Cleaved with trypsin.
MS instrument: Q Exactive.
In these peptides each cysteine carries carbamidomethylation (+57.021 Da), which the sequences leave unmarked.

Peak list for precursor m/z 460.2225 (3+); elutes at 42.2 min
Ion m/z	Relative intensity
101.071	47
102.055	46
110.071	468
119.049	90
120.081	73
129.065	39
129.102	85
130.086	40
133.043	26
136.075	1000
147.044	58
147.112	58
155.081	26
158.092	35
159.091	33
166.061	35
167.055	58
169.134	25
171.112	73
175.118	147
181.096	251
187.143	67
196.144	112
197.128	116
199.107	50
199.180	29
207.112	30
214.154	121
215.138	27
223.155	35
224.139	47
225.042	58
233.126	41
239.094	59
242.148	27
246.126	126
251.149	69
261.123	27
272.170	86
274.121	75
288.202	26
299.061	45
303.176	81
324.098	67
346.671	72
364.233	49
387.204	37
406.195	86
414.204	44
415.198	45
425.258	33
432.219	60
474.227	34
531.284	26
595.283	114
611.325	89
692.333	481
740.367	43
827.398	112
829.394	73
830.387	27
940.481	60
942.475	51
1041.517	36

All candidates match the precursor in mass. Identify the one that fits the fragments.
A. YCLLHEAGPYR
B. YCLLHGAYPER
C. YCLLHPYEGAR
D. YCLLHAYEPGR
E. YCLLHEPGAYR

C
A count of matched b and y ions gives 7 for A, 7 for B, 11 for C, 7 for D and 7 for E.

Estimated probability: 0.99
Ion assignments:
101.07: GA-CO internal
102.06: imm. E
110.07: imm. H
129.07: GA internal
133.04: imm. C(cam)
136.08: imm. Y
158.09: y1-NH3
175.12: y1
223.16: LH-CO internal
233.13: PY-CO internal
246.13: CL-CO internal
251.15: LH internal
261.12: PY internal
274.12: CL internal
303.18: y3
324.10: b2
346.67: y6^2+
364.23: LLH internal
387.20: CLL internal
406.20: y7-H2O^2+
414.20: y4-H2O
415.20: y7^2+
432.22: y4
474.23: b7^2+
595.28: y5
692.33: y6
829.39: y7
942.48: y8
Probably mixed in: QLPTLSEGEHLR (3+), giving b2 242.15, y2 288.20, y3 425.26, y5 611.33, y6 740.37, y7 827.40, y8 940.48